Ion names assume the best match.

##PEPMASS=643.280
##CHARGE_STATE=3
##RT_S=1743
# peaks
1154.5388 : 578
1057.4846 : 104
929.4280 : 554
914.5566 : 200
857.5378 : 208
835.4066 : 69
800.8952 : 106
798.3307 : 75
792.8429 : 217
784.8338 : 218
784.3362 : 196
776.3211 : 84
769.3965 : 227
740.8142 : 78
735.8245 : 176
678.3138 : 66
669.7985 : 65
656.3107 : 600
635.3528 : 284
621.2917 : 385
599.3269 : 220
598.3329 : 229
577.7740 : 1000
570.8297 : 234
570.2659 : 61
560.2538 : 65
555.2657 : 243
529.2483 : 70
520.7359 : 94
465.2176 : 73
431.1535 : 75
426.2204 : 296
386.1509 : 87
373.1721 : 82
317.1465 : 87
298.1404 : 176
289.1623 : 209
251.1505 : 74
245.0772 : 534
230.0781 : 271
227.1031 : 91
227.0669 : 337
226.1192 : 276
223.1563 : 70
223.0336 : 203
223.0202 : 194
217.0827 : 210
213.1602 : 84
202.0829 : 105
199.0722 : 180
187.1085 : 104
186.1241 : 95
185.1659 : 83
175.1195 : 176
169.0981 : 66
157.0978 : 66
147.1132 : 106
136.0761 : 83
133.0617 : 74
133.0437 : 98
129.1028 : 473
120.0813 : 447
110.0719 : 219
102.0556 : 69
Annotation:
102.06 a1
110.07 immonium H
133.04 immonium C(cam)
175.12 y1
202.08 internal NS
217.08 a2
226.12 internal PQ
227.07 b2-18
230.08 internal ND
245.08 b2
289.16 y2
386.15 internal PQC[Carbamidomethyl]
426.22 y3
431.15 internal NDNS
465.22 y7(2+)
520.74 y8-17(2+)
529.25 y8(2+)
555.27 y4
577.77 y9(2+)
621.29 y10(2+)
656.31 y5
669.80 y11-17(2+)
678.31 y11(2+)
735.82 y12(2+)
769.40 y6
784.34 y13-17(2+)
784.83 y13-17(2+) isotope
792.84 y13(2+)
929.43 y7
1057.48 y8
1154.54 y9
Match: EDVNDNSPQC[Carbamidomethyl]ITEHNR (prob. 99%)
Theoretical neutral mass: 1926.8126 Da | Matched intensity: 62% | Protein match: Protocadherin Fat 2 (FAT2, Q9NYQ8) | Residues: 916-931 | Species: Homo sapiens | Order not shown by the fragments: E1-D2

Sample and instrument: Sample: Homo sapiens. Sample details: material: bladder tissue; method: LC-MS/MS, Q Exactive HF. The data were collected using HCD fragmentation.